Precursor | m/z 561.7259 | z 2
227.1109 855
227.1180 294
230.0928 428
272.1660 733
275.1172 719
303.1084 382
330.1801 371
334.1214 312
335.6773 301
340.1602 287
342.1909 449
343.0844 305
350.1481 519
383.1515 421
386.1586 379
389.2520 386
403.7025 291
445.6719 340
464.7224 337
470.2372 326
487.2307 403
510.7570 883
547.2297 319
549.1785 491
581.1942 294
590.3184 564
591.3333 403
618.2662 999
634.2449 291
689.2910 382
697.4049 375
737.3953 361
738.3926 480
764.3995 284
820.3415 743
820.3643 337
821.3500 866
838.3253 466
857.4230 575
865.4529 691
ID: [Carbamidomethyl]-NMMAAC[Carbamidomethyl]DPR
Posterior probability: 65%
Next best: NM[Carbamidomethyl]MAAC[Carbamidomethyl]DPR (prob. 5%)
Positional isomers that this scan does not fully resolve.
Identified fragments, taking the likeliest candidate: 275.1172 = a2, 303.1084 = b2, 547.2297 = y4, 618.2662 = y5, 689.2910 = y6, 820.3415 = y7

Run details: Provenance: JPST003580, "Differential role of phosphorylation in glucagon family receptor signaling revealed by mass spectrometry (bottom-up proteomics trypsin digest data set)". The sample under study is from Homo sapiens. The sample: strain: FreeStyle 293-F; material: cells; treatment: glucagon (1-29); dose: 1 µM; time: 10 min. Protein digestion was performed with trypsin.